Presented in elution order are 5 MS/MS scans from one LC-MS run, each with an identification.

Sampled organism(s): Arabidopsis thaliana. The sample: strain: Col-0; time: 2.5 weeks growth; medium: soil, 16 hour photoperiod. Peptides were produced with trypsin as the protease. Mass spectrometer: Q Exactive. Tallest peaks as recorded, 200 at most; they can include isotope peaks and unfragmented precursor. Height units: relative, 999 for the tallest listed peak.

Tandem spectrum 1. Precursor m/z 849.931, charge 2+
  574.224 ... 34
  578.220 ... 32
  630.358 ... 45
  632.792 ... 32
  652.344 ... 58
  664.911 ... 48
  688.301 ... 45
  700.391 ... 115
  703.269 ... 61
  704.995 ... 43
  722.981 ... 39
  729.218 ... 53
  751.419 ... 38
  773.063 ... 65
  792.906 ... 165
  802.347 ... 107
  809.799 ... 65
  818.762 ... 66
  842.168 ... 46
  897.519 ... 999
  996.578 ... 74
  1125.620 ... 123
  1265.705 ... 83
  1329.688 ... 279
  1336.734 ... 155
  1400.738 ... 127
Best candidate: NPSAGM[Oxidation]EVPVAGGGNVVK
Match confidence: 90%
Other candidates: nothing close
Order not fixed by the main ion series: P2-S3, G5-M6, P9-A11, G12-K18
Fragment matches: 574.22 -> b6+ | 630.36 -> y7+ | 703.27 -> b7+ | 792.91 -> y17++ | 802.35 -> b8+ | 897.52 -> y10+ | 996.58 -> y11+ | 1125.62 -> y12+ | 1329.69 -> y14+ | 1400.74 -> y15+

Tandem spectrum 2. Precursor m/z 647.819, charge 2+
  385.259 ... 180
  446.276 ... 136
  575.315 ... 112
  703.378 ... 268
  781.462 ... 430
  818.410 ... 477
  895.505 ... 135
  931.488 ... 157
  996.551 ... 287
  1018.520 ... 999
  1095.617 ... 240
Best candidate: FESLDQESLAR
Match confidence: 99%
Other candidates: nothing close
Order not fixed by the main ion series: F1-E2, S8-R11
Fragment matches: 446.28 -> y4+ | 575.32 -> y5+ | 703.38 -> y6+ | 818.41 -> y7+ | 931.49 -> y8+ | 1018.52 -> y9+

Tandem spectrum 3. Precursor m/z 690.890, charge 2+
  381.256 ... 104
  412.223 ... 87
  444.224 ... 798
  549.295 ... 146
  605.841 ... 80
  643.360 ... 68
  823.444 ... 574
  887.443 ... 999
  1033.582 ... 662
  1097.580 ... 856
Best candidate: GLLPIPM[Oxidation]NSIGPR
Match confidence: 90%
Other candidates: nothing close
Order not fixed by the main ion series: G1-L2, P6-M7, N8-R13
Fragment matches: 381.26 -> b4+ | 444.22 -> y8++ | 549.30 -> y10++ | 605.84 -> y11++ | 643.36 -> y6+ | 823.44 -> y8-CH4SO+ | 887.44 -> y8+ | 1033.58 -> y10-CH4SO+ | 1097.58 -> y10+

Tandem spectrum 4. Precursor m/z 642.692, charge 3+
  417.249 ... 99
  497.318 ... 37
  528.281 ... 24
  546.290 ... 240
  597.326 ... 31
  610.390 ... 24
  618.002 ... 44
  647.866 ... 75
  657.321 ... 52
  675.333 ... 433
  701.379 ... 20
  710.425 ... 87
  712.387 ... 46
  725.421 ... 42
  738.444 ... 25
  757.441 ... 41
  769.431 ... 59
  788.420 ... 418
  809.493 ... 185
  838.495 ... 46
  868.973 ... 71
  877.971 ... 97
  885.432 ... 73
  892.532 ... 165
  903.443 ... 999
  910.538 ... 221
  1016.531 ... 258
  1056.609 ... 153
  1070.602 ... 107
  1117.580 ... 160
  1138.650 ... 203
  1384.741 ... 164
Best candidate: ATQLKPAVTIDLEELER
Match confidence: 99%
Other candidates: nothing close
Order not fixed by the main ion series: A1-K5, P6-A7, L15-R17
Fragment matches: 417.25 -> y3+ | 528.28 -> y4-H2O+ | 546.29 -> y4+ | 597.33 -> internal-PAVTID | 657.32 -> y5-H2O+ | 675.33 -> y5+ | 710.43 -> b7+ | 788.42 -> y6+ | 809.49 -> b8+ | 868.97 -> y15-NH3++ | 885.43 -> y7-H2O+ | 892.53 -> b9-H2O+ | 903.44 -> y7+ | 910.54 -> b9+ | 1016.53 -> y8+ | 1117.58 -> y9+ | 1138.65 -> b11+ | 1384.74 -> y12+

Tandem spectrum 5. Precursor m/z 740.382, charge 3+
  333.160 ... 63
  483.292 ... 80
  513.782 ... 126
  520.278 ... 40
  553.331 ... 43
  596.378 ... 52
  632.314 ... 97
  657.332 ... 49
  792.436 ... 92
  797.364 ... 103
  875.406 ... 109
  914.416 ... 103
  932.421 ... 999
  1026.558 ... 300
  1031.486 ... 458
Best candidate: LNLAALIFANM[Oxidation]VGNENTQNR
Match confidence: 90%
Other candidates: nothing close
Taxon: Arabidopsis thaliana
Order not fixed by the main ion series: L1-A5, I7-M11, N14-E15, N16-R20
Fragment matches: 483.29 -> b5+ | 596.38 -> b6+ | 632.31 -> y5+ | 875.41 -> y7+ | 914.42 -> y8-H2O+ | 932.42 -> y8+ | 1031.49 -> y9+